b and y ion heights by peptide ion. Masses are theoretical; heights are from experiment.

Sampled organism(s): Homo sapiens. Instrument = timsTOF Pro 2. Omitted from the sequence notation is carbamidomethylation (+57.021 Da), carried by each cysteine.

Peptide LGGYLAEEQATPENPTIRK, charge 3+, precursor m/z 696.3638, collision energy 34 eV
391.198, int 97 b(4)+
477.772, int 100 y(8)++
614.398, int 67 y(5)+
756.886, int 51 y(13)++
792.405, int 78 y(14)++
848.947, int 58 y(15)++
930.479, int 70 y(16)++
954.537, int 37 y(8)+
958.989, int 75 y(17)++
987.500, int 71 y(18)++
1032.500, int 39 b(10)+
1055.584, int 45 y(9)+
1126.621, int 75 y(10)+
1133.547, int 33 b(11)+
1254.680, int 54 y(11)+

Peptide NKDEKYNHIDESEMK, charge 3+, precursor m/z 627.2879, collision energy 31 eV
278.153, int 75 y(2)+
487.215, int 57 b(4)+
494.228, int 58 y(4)+
515.241, int 87 b(8)++
551.745, int 39 y(9)++
623.271, int 60 y(5)+
738.297, int 100 y(6)+
761.846, int 69 y(12)++
778.373, int 38 b(6)+
819.359, int 68 y(13)++
851.382, int 36 y(7)+
867.375, int 56 b(14)++
1029.475, int 17 b(8)+
1265.547, int 39 y(10)+

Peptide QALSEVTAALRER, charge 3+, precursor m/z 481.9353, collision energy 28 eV
304.162, int 7 y(2)+
400.219, int 15 b(4)+
408.738, int 24 y(7)++
458.272, int 19 y(8)++
522.793, int 22 y(9)++
566.309, int 45 y(10)++
573.347, int 15 y(4)+
622.852, int 100 y(11)++
628.330, int 16 b(6)+
644.384, int 12 y(5)+
658.370, int 24 y(12)++
715.421, int 11 y(6)+
816.469, int 20 y(7)+

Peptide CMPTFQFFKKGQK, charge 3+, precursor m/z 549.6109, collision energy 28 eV
292.078, int 42 b(2)+
332.193, int 49 y(3)+
490.179, int 7 b(4)+
579.327, int 100 y(9)++
629.851, int 77 y(10)++
678.377, int 78 y(11)++
735.451, int 34 y(6)+
743.897, int 54 y(12)++
882.520, int 45 y(7)+
1010.578, int 51 y(8)+

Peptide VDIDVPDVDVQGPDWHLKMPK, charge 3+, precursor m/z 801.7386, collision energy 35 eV
215.103, int 24 b(2)+
328.187, int 7 b(3)+
443.214, int 39 b(4)+
542.282, int 25 b(5)+
616.385, int 3 y(5)+
775.893, int 29 y(13)++
825.427, int 49 y(14)++
882.941, int 29 y(15)++
931.467, int 100 y(16)++
939.523, int 8 y(7)+
968.457, int 22 b(9)+
981.001, int 28 y(17)++
1038.515, int 29 y(18)++
1095.057, int 38 y(19)++
1152.570, int 27 y(20)++
1208.625, int 18 y(10)+
1336.683, int 17 y(11)+

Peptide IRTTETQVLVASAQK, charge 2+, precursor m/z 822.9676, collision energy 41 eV
504.278, int 93 y(5)+
716.430, int 100 y(7)+
830.437, int 55 b(7)+
929.505, int 68 b(8)+
1042.589, int 71 b(9)+
1044.605, int 68 y(10)+
1141.658, int 25 b(10)+
1212.695, int 41 b(11)+
1274.695, int 45 y(12)+
1299.727, int 26 b(12)+
1498.822, int 50 b(14)+

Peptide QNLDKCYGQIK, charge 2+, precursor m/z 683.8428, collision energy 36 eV
260.197, int 73 y(2)+
356.193, int 62 b(3)+
608.340, int 100 y(5)+
768.371, int 79 y(6)+
979.430, int 35 b(8)+
1011.493, int 52 y(8)+

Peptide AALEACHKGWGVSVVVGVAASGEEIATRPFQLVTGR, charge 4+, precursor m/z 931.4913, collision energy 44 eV
256.166, int 5 b(3)+
385.208, int 37 b(4)+
456.245, int 45 b(5)+
591.280, int 78 b(11)++
616.276, int 17 b(6)+
623.357, int 52 y(11)++
640.814, int 50 b(12)++
679.899, int 46 y(12)++
684.330, int 100 b(13)++
733.864, int 42 b(14)++
753.335, int 30 b(7)+
783.398, int 56 b(15)++
808.941, int 47 y(14)++
832.932, int 55 b(16)++
837.452, int 59 y(15)++
861.443, int 50 b(17)++
880.968, int 51 y(16)++
881.430, int 34 b(8)+
910.977, int 21 b(18)++
916.487, int 64 y(17)++
917.520, int 41 y(8)+
938.451, int 12 b(9)+
946.496, int 40 b(19)++
952.005, int 37 y(18)++
982.015, int 34 b(20)++
1001.539, int 51 y(19)++
1030.050, int 41 y(20)++
1079.584, int 42 y(21)++
1129.119, int 55 y(22)++
1178.653, int 30 y(23)++
1183.084, int 29 b(24)++
1222.169, int 43 y(24)++
1245.706, int 12 y(11)+
1280.620, int 32 b(12)+
1300.214, int 21 y(26)++

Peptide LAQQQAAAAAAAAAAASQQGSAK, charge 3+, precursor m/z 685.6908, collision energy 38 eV
362.203, int 24 y(4)+
424.217, int 35 y(9)++
441.246, int 61 b(4)+
490.262, int 40 y(5)+
495.254, int 56 y(11)++
569.304, int 18 b(5)+
618.321, int 37 y(6)+
637.328, int 38 y(15)++
640.341, int 39 b(6)+
705.353, int 100 y(7)+
708.365, int 14 y(17)++
711.378, int 24 b(7)+
776.390, int 94 y(8)+
782.416, int 89 b(8)+
847.427, int 70 y(9)+
853.453, int 48 b(9)+
918.464, int 37 y(10)+
924.490, int 25 b(10)+
971.490, int 39 y(22)++
989.501, int 26 y(11)+
995.527, int 46 b(11)+
1060.538, int 37 y(12)+
1208.638, int 23 b(14)+
1415.724, int 16 y(17)+

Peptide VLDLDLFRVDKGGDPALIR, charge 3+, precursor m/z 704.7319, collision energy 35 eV
328.187, int 52 b(3)+
463.775, int 63 y(9)++
556.298, int 24 b(5)+
569.377, int 70 y(5)+
686.385, int 40 b(12)++
722.407, int 100 y(13)++
741.425, int 52 y(7)+
772.409, int 63 b(14)++
778.949, int 57 y(14)++
798.447, int 56 y(8)+
836.462, int 54 y(15)++
893.005, int 68 y(16)++
926.542, int 46 y(9)+
950.518, int 91 y(17)++
1007.060, int 72 y(18)++
1041.569, int 65 y(10)+
1186.647, int 46 b(10)+

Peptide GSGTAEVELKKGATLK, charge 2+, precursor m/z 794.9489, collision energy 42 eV
303.130, int 41 b(4)+
374.167, int 36 b(5)+
489.303, int 100 y(5)+
617.398, int 11 y(6)+
731.321, int 33 b(8)+
745.493, int 37 y(7)+
844.405, int 40 b(9)+
858.577, int 34 y(8)+
987.620, int 11 y(9)+
1086.688, int 36 y(10)+
1100.595, int 10 b(11)+
1157.616, int 15 b(12)+
1215.731, int 41 y(11)+
1286.768, int 28 y(12)+

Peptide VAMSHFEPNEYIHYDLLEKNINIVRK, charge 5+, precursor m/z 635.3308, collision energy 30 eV
515.366, int 61 y(4)+
557.341, int 80 y(9)++
613.883, int 100 y(10)++
629.409, int 85 y(5)+
742.493, int 62 y(6)+
877.999, int 66 y(14)++
984.631, int 72 y(8)+
1186.142, int 78 y(19)++

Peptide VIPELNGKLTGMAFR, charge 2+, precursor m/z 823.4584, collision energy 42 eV
393.224, int 26 y(3)+
552.339, int 78 b(5)+
581.286, int 97 y(5)+
682.334, int 80 y(6)+
795.418, int 91 y(7)+
923.513, int 73 y(8)+
980.535, int 100 y(9)+
1094.578, int 47 y(10)+
1207.662, int 85 y(11)+
1324.729, int 12 b(13)+
1336.704, int 66 y(12)+
1433.757, int 27 y(13)+

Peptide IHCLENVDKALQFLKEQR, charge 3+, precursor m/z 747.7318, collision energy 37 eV
251.150, int 57 b(2)+
411.181, int 61 b(3)+
432.220, int 69 y(3)+
524.265, int 62 b(4)+
560.315, int 81 y(4)+
566.827, int 78 y(9)++
590.793, int 78 b(10)++
630.875, int 88 y(10)++
673.399, int 53 y(5)+
688.388, int 11 y(11)++
711.364, int 100 b(12)++
794.944, int 69 y(13)++
820.468, int 49 y(6)+
841.440, int 51 b(14)++
859.465, int 68 y(14)++
916.007, int 90 y(15)++
948.526, int 30 y(7)+
981.446, int 9 b(8)+
996.023, int 77 y(16)++
1064.552, int 53 y(17)++
1132.647, int 53 y(9)+